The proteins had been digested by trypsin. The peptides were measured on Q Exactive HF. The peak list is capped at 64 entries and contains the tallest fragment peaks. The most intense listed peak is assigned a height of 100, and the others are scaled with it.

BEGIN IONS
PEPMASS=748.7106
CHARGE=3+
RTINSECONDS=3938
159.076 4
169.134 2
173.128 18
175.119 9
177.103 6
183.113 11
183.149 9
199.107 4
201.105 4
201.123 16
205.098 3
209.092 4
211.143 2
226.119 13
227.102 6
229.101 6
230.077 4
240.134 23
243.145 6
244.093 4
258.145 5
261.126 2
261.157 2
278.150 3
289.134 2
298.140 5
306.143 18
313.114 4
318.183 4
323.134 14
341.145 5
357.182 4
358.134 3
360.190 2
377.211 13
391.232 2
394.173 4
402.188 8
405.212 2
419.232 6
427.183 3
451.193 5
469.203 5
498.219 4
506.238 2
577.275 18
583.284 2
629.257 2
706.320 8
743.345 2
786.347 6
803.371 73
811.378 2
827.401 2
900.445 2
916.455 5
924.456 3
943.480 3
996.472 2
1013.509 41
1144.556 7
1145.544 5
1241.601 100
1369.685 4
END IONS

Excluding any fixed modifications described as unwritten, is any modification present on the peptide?
The answer is no.

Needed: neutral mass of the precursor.
From (m/z − 1.00728) × 3 we get 2243.110 Da.

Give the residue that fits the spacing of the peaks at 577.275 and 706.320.
The residue mass of glutamate (E) is 129.043, which matches the gap of 129.045.

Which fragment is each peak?
175.119 (y1); 506.238 (y4); 577.275 (y5); 706.320 (y6); 803.371 (y7); 402.188 (y7++); 916.455 (y8); 1013.509 (y9); 1144.556 (y10); 1241.601 (y11); 1369.685 (y12); 201.123 (b2); 258.145 (b3); 405.212 (b4); 289.134 (y2-NH3); 786.347 (y7-NH3); 996.472 (y9-NH3); 183.113 (b2-H2O); 240.134 (b3-H2O); 173.128 (a2); 159.076 (int. TG); 177.103 (int. GF-CO); 183.149 (int. PI-CO); 199.107 (int. PE-CO); 201.105 (int. PM-CO); 205.098 (int. GF); 209.092 (int. PE-H2O); 211.143 (int. PI); 227.102 (int. PE); 229.101 (int. PM); 230.077 (int. DN); 243.145 (int. NK); 244.093 (int. GAD); 298.140 (int. PEA); 306.143 (int. TGF); 318.183 (int. GFL); 358.134 (int. GADN); 419.232 (int. TGFL); 427.183 (int. PEAE); 498.219 (int. PEAEA); 629.257 (int. PEAEAM)

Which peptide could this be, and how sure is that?
VTGFLGADNKPMPIPEAEAMR
Certainty: very strong, 99%

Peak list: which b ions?
b2, b3 and b4.